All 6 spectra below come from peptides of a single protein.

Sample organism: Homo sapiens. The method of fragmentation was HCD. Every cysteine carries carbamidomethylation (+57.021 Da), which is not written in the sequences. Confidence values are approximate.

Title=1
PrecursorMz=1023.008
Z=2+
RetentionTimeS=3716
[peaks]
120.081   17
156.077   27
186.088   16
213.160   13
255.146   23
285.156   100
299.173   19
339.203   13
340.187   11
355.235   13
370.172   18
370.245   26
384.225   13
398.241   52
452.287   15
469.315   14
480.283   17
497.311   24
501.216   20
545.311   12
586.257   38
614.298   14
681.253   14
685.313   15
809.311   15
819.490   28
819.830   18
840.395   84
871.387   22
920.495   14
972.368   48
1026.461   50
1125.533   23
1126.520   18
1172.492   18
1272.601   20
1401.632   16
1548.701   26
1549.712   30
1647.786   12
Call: VGQIVFEFVGEPELMDVH (0.99)
Annotation: b3+ = 285.156 | y7+ = 840.395 | b4+ = 398.241 | y9+ = 1026.461 | internal PELMD = 586.257 | y13+ isotope = 1549.712 | y1+ = 156.077 | y13+ = 1548.701 | a4+ = 370.245 | b5+ = 497.311 | y2+ = 255.146 | y10+ = 1125.533 | y4+ = 501.216 | y11+ = 1272.601 | internal GQI = 299.173 | y3+ = 370.172 | immonium F = 120.081 | b5-NH3+ = 480.283 | internal GQ = 186.088 | y12+ = 1401.632 | b8+ = 920.495 | y5+ = 614.298 | a5+ = 469.315 | internal IV = 213.160 | y14+ = 1647.786 | internal PEL = 340.187

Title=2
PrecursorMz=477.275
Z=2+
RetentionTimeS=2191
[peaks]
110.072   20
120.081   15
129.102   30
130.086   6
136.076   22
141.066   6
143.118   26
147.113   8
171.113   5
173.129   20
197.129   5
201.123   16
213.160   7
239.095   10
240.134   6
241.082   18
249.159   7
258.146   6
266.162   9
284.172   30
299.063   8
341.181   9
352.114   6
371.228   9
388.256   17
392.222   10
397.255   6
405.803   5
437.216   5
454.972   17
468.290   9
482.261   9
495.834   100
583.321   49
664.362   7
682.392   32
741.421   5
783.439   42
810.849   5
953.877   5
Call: GLTVDALHK (0.99)
Annotation: y5+ = 583.321 | y7+ = 783.439 | y6+ = 682.392 | y2+ = 284.172 | y1-H2O+ = 129.102 | a2+ = 143.118 | immonium H = 110.072 | internal TV-CO = 173.129 | internal TV = 201.123 | y7++ = 392.222 | b4+ = 371.228 | y4+ = 468.290 | y2-H2O+ = 266.162 | y1+ = 147.113 | y1-NH3+ = 130.086 | y3+ = 397.255 | internal DALH = 437.216 | b2+ = 171.113

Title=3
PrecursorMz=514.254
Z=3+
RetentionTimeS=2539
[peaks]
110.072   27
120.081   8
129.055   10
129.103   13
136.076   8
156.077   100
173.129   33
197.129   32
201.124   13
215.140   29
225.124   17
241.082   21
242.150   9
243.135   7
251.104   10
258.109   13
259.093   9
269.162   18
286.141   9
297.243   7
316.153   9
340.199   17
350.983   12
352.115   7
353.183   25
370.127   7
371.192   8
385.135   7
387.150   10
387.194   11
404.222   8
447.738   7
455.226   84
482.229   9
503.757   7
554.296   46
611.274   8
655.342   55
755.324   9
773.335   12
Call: ELQEESGLTVDALH (0.99)
Annotation: y1+ = 156.077 | y4+ = 455.226 | y6+ = 655.342 | y5+ = 554.296 | internal TV-CO = 173.129 | a2+ = 215.140 | immonium H = 110.072 | b3-H2O+ = 353.183 | internal EE-H2O = 241.082 | y2+ = 269.162 | b2-H2O+ = 225.124 | y3+ = 340.199 | internal TV = 201.124 | internal QE = 258.109 | b7+ = 773.335 | internal QEE = 387.150 | internal TVD = 316.153 | b4-H2O+ = 482.229 | internal EE = 259.093 | b7-H2O+ = 755.324 | internal LQ = 242.150 | internal VDA = 286.141 | y8-H2O++ = 404.222 | b5-H2O+ = 611.274 | b3+ = 371.192 | b2+ = 243.135 | y9-H2O++ = 447.738

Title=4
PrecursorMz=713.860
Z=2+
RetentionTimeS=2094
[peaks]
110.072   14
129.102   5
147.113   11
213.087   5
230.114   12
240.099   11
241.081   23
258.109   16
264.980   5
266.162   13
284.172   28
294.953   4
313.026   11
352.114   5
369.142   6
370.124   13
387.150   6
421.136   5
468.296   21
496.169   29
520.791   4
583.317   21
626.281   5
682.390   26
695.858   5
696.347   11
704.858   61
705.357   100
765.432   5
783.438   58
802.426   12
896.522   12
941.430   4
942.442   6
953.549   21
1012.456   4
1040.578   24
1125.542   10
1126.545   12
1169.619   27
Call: QEESGLTVDALHK (0.99)
Annotation: prec-NH3++ = 705.357 | prec-H2O++ = 704.858 | y7+ = 783.438 | y2+ = 284.172 | y11+ = 1169.619 | y6+ = 682.390 | y10+ = 1040.578 | b2-NH3+ = 241.081 | y5+ = 583.317 | y4+ = 468.296 | y9+ = 953.549 | b2+ = 258.109 | immonium H = 110.072 | y2-H2O+ = 266.162 | b3-NH3+ = 370.124 | b11-H2O+ isotope = 1126.545 | y8+ = 896.522 | a2+ = 230.114 | y1+ = 147.113 | b2-H2O+ = 240.099 | b11-H2O+ = 1125.542 | b3+ = 387.150 | b3-H2O+ = 369.142 | y7-H2O+ = 765.432 | b6-H2O+ = 626.281 | y1-H2O+ = 129.102 | b9-H2O+ = 941.430 | b10-H2O+ = 1012.456 | y10++ = 520.791

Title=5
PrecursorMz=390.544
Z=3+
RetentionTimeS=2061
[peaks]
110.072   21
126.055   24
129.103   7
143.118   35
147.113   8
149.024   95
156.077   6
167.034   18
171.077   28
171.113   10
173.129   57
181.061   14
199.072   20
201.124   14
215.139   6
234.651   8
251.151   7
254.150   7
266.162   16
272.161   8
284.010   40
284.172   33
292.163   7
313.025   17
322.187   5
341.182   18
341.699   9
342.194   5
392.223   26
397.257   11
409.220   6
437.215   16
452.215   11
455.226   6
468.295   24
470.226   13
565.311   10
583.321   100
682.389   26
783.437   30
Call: ESGLTVDALHK (0.99)
Annotation: y5+ = 583.321 | internal TV-CO = 173.129 | internal GL-CO = 143.118 | y2+ = 284.172 | y7+ = 783.437 | y7++ = 392.223 | y6+ = 682.389 | y4+ = 468.295 | immonium H = 110.072 | b2-H2O+ = 199.072 | y2-H2O+ = 266.162 | internal DALH = 437.215 | internal TV = 201.124 | b5-H2O+ = 470.226 | y3+ = 397.257 | y5-H2O+ = 565.311 | internal GL = 171.113 | y6++ = 341.699 | internal GLT = 272.161 | y1+ = 147.113 | y4++ = 234.651 | internal GLT-H2O = 254.150 | y5++ = 292.163 | internal LH = 251.151 | y1-H2O+ = 129.103 | internal LT = 215.139 | internal ALH = 322.187

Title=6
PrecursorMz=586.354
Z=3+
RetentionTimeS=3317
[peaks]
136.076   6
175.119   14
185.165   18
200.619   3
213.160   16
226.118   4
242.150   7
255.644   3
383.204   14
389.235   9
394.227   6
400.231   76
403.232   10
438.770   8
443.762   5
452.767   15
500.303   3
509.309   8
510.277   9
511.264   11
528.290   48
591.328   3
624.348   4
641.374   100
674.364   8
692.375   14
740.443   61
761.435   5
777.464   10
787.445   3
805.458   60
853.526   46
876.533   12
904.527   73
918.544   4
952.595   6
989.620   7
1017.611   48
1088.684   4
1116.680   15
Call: ASRLYTLVLVLQPQR (0.99)
Annotation: y5+ = 641.374 | y3+ = 400.231 | b8+ = 904.527 | y6+ = 740.443 | b7+ = 805.458 | b9+ = 1017.611 | y4+ = 528.290 | y7+ = 853.526 | internal LV-CO = 185.165 | internal LV = 213.160 | b10+ = 1116.680 | b8++ = 452.767 | b6+ = 692.375 | y1+ = 175.119 | y3-NH3+ = 383.204 | a8+ = 876.533 | y4-NH3+ = 511.264 | b7++ = 403.232 | a7+ = 777.464 | y4-H2O+ = 510.277 | b9++ = 509.309 | b6-H2O+ = 674.364 | internal LQ = 242.150 | a9+ = 989.620 | y8+ = 952.595 | b7-H2O++ = 394.227 | immonium Y = 136.076 | b8-H2O++ = 443.762 | a10+ = 1088.684 | internal QP = 226.118 | y5-NH3+ = 624.348 | y3++ = 200.619 | b7-H2O+ = 787.445 | b5+ = 591.328 | b9-H2O++ = 500.303

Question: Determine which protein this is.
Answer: Oxidized purine nucleoside triphosphate hydrolase (NUDT1, P36639).

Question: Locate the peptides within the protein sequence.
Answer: ASRLYTLVLVLQPQR (3-17), ELQEESGLTVDALH (52-65), QEESGLTVDALHK (54-66), ESGLTVDALHK (56-66), GLTVDALHK (58-66), VGQIVFEFVGEPELMDVH (67-84).

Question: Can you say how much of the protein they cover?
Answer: The peptides cover 48 of the 156 residues, i.e. 31%.